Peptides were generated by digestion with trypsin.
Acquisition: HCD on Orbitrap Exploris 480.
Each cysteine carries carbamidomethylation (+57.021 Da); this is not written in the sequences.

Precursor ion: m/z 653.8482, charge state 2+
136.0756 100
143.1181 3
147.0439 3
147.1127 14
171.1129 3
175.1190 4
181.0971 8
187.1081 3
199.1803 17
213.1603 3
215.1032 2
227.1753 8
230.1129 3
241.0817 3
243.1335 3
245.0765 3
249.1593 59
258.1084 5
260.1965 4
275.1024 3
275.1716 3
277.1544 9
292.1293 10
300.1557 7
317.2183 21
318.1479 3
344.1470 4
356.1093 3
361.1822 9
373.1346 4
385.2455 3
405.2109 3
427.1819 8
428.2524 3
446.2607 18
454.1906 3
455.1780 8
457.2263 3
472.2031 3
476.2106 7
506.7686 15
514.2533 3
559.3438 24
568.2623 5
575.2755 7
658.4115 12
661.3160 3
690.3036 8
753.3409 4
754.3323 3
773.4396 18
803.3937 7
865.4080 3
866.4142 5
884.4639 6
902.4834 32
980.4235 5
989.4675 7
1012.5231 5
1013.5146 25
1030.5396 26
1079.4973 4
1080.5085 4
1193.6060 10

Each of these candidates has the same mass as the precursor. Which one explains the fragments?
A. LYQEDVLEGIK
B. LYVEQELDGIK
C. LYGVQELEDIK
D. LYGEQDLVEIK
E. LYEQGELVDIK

Final answer: A, LYQEDVLEGIK. Number of matched b and y ions: 12 for A, 6 for B, 5 for C, 5 for D and 6 for E.

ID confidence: very high
Annotated peaks: 136.0756 immonium Y, 249.1593 a2, 902.4834 y8, 1030.5396 y9, 1013.5146 y9-NH3, 559.3438 y5, 317.2183 y3, 446.2607 y4, 773.4396 y7, 506.7686 y9-H2O++, 147.1127 y1, 658.4115 y6, 292.1293 int. YQ, 1193.6060 y10, 277.1544 b2, 300.1557 int. LEG, 884.4639 y8-H2O, 1012.5231 y9-H2O, 258.1084 int. QE, 344.1470 int. EDV, 373.1346 int. QED, 260.1965 y2, 472.2031 int. QEDV, 245.0765 int. ED, 171.1129 int. GI, 405.2109 b3, 143.1181 int. GI-CO, 187.1081 int. DV-CO, 428.2524 y4-H2O, 243.1335 int. LE, 230.1129 int. QE-CO, 457.2263 int. EDVL, 213.1603 int. VL, 215.1032 int. DV